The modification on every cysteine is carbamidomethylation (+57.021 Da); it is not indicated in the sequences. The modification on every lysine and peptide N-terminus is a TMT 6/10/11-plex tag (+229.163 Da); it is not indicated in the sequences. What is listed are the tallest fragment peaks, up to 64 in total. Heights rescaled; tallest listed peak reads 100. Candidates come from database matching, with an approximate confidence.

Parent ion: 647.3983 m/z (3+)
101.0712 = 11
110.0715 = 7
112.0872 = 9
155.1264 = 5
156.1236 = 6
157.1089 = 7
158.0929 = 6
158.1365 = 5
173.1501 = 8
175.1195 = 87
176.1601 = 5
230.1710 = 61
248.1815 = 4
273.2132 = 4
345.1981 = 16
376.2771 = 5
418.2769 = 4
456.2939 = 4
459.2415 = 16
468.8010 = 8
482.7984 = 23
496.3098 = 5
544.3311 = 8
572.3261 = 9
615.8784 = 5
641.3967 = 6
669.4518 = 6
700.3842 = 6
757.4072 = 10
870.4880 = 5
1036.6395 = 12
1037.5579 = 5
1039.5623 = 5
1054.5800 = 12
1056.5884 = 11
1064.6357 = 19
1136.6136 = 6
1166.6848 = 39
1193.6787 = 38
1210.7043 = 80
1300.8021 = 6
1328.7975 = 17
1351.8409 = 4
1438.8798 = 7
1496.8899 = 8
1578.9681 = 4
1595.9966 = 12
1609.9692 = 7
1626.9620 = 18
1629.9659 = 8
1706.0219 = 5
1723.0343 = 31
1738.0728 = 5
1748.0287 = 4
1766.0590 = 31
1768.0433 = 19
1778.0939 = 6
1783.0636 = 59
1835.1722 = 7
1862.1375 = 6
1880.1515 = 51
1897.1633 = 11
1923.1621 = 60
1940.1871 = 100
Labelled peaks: y1 at 175.12, y12 at 1596.00, b1 at 345.20, b2 at 459.24, b3 at 572.33, b4 at 700.38, b5 at 757.41, b6 at 870.49, b8 at 1328.80, b10 at 1496.89, b11 at 1609.97, b12 at 1766.06, y1-18 at 157.11, y1-17 at 158.09, y10-17 at 1351.84, y12-17 at 1578.97, a3 at 544.33, a8 at 1300.80, a12 at 1738.07, p-18^3+ at 641.40, p at 1940.19, internal ITKP at 669.45, imm. Q at 101.07, imm. R-17 at 112.09, tag ion at 230.17
Potential peptides:
- DNIQGITKPAIRR, 99%
Modified residues: only the fixed ones
Theoretical neutral mass: 1939.1733 Da
Explained intensity: 43%
Backbone bonds with an ion: 10 of 12
Protein: Histone H4 (H4C1, P62805)
Location: 25-37
Taxon: Homo sapiens
Observed mass: 1939.173 Da
Order taken from the database: T7-K8, P9-A10

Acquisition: The biological material was derived from Homo sapiens. Sample details: strain: iPSC line with NKX2-1 GFP and SFTPC tdTomato reporters; material: iPSC-derived alveolar epithelial type 2 cells; genotype: doxycycline-inducible KRAS G12D in AAVS1; extract: whole proteome; tmt mix: doxycycline vs vehicle. Protein cleavage by trypsin. Acquisition was done on Q Exactive HF-X. Peaks come from MaxQuant's processed lists, in which most multiply charged fragments are given as 1+.